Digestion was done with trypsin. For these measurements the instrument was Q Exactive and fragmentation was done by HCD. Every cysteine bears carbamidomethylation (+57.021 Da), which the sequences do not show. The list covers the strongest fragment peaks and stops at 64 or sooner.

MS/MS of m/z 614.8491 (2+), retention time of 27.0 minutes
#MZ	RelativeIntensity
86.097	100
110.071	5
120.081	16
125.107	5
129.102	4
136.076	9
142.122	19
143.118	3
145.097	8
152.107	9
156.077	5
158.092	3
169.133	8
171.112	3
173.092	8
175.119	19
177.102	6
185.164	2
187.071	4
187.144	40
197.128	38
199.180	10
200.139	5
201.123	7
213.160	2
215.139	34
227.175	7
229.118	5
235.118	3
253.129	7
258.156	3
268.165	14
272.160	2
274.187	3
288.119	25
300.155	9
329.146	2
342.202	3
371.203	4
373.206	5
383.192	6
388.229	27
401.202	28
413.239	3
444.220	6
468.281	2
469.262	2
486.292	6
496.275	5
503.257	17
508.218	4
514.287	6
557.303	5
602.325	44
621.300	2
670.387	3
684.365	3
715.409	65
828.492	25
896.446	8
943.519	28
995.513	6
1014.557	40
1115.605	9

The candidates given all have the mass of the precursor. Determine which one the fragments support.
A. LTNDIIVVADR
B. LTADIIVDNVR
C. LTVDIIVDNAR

It's B: LTADIIVDNVR. A count of matched b and y ions gives 6 for A, 13 for B and 4 for C.

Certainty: 99%
Assignments: [(175.119, "y1+"), (274.187, "y2+"), (388.229, "y3+"), (503.257, "y4+"), (602.325, "y5+"), (715.409, "y6+"), (828.492, "y7+"), (943.519, "y8+"), (1014.557, "y9+"), (1115.605, "y10+"), (215.139, "b2+"), (401.202, "b4+"), (514.287, "b5+"), (158.092, "y1-NH3+"), (371.203, "y3-NH3+"), (197.128, "b2-H2O+"), (268.165, "b3-H2O+"), (383.192, "b4-H2O+"), (496.275, "b5-H2O+"), (187.144, "a2+"), (373.206, "a4+"), (486.292, "a5+"), (145.097, "TA-CO internal"), (173.092, "TA internal"), (185.164, "IV-CO internal"), (187.071, "AD internal"), (199.180, "II-CO internal"), (201.123, "DI-CO internal"), (213.160, "IV internal"), (227.175, "II internal"), (229.118, "DI internal"), (288.119, "TAD internal"), (300.155, "ADI internal"), (329.146, "VDN internal"), (342.202, "DII internal"), (413.239, "ADII internal"), (86.097, "immonium L/I")]